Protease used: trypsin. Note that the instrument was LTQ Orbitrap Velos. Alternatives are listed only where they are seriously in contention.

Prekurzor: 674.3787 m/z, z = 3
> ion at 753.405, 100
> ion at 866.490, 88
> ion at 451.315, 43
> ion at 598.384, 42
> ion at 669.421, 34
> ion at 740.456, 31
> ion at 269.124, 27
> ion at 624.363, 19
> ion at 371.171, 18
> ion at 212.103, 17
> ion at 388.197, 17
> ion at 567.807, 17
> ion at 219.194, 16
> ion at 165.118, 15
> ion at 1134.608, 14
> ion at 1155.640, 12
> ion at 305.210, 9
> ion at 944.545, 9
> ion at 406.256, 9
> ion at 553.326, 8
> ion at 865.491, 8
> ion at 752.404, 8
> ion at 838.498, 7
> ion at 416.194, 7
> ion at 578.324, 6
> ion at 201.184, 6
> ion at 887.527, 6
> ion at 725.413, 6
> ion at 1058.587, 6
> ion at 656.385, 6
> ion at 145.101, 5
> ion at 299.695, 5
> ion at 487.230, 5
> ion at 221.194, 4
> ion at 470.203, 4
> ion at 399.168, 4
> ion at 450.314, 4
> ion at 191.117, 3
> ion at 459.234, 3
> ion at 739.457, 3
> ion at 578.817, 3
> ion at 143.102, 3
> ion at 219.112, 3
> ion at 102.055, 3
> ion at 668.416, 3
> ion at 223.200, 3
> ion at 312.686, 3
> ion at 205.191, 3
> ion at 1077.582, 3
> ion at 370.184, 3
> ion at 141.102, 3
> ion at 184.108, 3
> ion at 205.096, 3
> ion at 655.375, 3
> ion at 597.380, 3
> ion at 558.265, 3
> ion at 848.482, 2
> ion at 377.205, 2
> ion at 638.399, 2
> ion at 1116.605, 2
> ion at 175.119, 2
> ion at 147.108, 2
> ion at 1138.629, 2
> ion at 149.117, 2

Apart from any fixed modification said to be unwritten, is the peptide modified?
Yes, this peptide has an iTRAQ 8-plex tag on the N-terminus and an iTRAQ 8-plex tag on K13.

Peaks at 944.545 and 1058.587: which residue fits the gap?
That is a gap of 114.042, so it matches asparagine (N) (residue mass 114.043).

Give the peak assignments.
451.315: y1, 598.384: y2, 299.695: y2(2+), 669.421: y3, 740.456: y4, 887.527: y5, 944.545: y6, 1058.587: y7, 1155.640: y8, 578.324: y8(2+), 406.256: b1, 553.326: b2, 624.363: b3, 753.405: b4, 866.490: b5, 1077.582: b7, 1134.608: b8, 848.482: b5-H2O, 725.413: a4, 838.498: a5, 184.108: int. PN-CO, 191.117: int. FA-CO, 205.096: int. GF, 212.103: int. PN, 219.112: int. FA, 269.124: int. PNG, 416.194: int. PNGF, 487.230: int. PNGFA, 558.265: int. PNGFAA, 102.055: Imm-E, 305.210: cleaved tag

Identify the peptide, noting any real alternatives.
[iTRAQ8plex]-TFAEIPNGFAAFK[iTRAQ8plex]
Confidence in the match: 99%

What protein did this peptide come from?
Protein fucoxanthin chlorophyll a/c protein (PTTT1_LOCUS28968, A0A8J9X526), residues 100 to 112; the same sequence is also encoded elsewhere (other genes: 1).

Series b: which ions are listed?
b1, b2, b3, b4, b5, b7 and b8.

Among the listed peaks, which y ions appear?
y1, y2, y3, y4, y5, y6, y7 and y8.